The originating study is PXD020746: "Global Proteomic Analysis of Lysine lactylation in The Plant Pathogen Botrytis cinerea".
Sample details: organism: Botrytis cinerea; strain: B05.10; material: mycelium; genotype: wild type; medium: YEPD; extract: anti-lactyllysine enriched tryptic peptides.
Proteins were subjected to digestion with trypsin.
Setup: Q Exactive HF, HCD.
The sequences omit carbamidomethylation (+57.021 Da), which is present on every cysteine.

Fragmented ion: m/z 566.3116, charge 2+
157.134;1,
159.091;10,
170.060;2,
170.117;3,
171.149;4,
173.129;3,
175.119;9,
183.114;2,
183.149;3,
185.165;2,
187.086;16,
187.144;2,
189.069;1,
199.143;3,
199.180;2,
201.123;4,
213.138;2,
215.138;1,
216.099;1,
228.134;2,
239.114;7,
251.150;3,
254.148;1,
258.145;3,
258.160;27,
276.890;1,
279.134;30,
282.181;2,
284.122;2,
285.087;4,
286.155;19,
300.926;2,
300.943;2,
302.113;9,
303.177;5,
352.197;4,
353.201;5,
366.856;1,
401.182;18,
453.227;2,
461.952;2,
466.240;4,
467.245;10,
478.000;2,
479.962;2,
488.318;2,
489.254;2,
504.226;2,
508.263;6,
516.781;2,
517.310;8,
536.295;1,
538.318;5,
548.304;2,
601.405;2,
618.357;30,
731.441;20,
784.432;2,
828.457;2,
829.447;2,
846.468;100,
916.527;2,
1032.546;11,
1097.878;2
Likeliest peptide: VWDITK[hydroxyisobutyryl]QR
How sure: 90%
Monoisotopic mass: 1130.6084 Da
Bond coverage: 7 of 7
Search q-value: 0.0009
Order not fixed by the main ion series: none
Interpreted peaks:
175.119 → y1
303.177 → y2
517.310 → y3
618.357 → y4
731.441 → y5
846.468 → y6
1032.546 → y7
516.781 → y7^2
286.155 → b2
401.182 → b3
829.447 → b6
828.457 → y6-18
508.263 → y7-17^2
258.160 → a2
187.144 → internal-IT-28
215.138 → internal-IT
302.113 → internal-WD
159.091 → imm(W)